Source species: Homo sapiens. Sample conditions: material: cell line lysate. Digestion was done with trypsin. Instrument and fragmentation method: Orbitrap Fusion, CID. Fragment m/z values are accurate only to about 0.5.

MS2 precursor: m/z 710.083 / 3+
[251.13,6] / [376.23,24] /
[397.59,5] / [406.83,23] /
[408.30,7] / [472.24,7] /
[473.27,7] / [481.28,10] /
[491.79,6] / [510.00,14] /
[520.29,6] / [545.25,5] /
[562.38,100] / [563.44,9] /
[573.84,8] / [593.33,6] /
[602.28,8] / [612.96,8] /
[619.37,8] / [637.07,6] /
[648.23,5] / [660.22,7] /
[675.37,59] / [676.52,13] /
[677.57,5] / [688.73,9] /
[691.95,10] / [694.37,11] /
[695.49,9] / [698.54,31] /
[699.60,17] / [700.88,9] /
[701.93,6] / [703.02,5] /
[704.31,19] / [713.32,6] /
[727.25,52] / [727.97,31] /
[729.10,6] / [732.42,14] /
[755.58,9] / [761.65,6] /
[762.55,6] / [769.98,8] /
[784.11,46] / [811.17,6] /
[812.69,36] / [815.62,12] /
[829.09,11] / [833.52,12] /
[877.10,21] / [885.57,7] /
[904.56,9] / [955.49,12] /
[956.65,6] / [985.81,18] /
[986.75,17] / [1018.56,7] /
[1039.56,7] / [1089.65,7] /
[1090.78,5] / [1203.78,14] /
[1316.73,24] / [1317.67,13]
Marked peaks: 376.23 is y1 +K(+229.16) | 562.38 is y2 +W | 675.37 is y3 +L | 812.69 is y4 +H | 406.83 is y4 2+ | 491.79 is y6 2+ +GL | 1039.56 is y7 +G | 520.29 is y7 2+ | 612.96 is y10 2+ +GGA | 755.58 is y13 2+ +LTA | 829.09 is y14 2+ +F | 885.57 is y15 2+ +L | 472.24 is b2 +(+229.16)-EL | 619.37 is b3 +F | 732.42 is b4 +L | 833.52 is b5 +T | 904.56 is b6 +A | 481.28 is b7 2+ +G | 1018.56 is b8 +G | 510.00 is b8 2+ | 1089.65 is b9 +A | 573.84 is b10 2+ +G | 1203.78 is b11 +G | 1316.73 is b12 +L | 727.25 is b13 2+ +H | 784.11 is b14 2+ +L | 877.10 is b15 2+ +W | 593.33 is b11-H2O 2+ | 704.31 is precursor-H2O 3+ | 563.44 is y2 isotope | 676.52 is y3 isotope | 1090.78 is b9 isotope | 1317.67 is b12 isotope
Proposed sequence: (+229.16)-ELFLTAGGAGGLHLWK(+229.16) (firm)
Elemental formula: C95[13C]8H160N22[15N]2O24; Share of listed intensity explained: 67%; Source protein: Dynein axonemal assembly factor 10 (DNAAF10, Q96MX6); Position in protein: 273-288; Measured neutral mass: 2127.227 Da